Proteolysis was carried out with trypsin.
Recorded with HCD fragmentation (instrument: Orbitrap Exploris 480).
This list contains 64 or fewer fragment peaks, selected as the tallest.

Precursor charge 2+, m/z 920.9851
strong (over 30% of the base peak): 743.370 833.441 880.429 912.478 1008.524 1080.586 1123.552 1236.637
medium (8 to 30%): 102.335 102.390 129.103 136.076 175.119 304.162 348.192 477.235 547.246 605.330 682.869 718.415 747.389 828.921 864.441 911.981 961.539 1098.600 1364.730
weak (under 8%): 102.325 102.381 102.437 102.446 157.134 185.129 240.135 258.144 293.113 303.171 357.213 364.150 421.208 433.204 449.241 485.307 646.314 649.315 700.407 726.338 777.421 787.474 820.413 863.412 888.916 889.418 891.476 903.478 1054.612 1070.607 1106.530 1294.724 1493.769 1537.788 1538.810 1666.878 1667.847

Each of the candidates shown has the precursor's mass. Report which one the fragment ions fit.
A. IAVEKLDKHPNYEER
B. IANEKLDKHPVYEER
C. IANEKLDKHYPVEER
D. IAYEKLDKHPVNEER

Answer: D
Count of matched b and y ions: 7 for A, 7 for B, 7 for C and 25 for D.

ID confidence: 99%
Peak annotations: 136.076 is imm. Y, 157.134 is a2, 175.119 is y1, 185.129 is b2, 240.135 is int(EK-H2O), 258.144 is int(EK), 293.113 is int(YE), 304.162 is y2, 348.192 is b3, 357.213 is int(KLD), 364.150 is int(AYE), 421.208 is int(YEK), 433.204 is y3, 449.241 is a4, 477.235 is b4, 485.307 is int(KLDK), 547.246 is y4, 605.330 is b5, 646.314 is y5, 682.869 is y11^2+, 700.407 is b6-H2O, 718.415 is b6, 726.338 is y6-NH3, 743.370 is y6, 747.389 is y12^2+, 820.413 is y13-NH3^2+, 828.921 is y13^2+, 833.441 is b7, 864.441 is y14^2+, 880.429 is y7, 911.981 is precursor-H2O^2+, 912.478 is precursor-NH3^2+, 961.539 is b8, 1008.524 is y8, 1070.607 is a9, 1080.586 is b9-H2O, 1098.600 is b9, 1106.530 is y9-NH3, 1123.552 is y9, 1236.637 is y10, 1294.724 is b11, 1364.730 is y11, 1493.769 is y12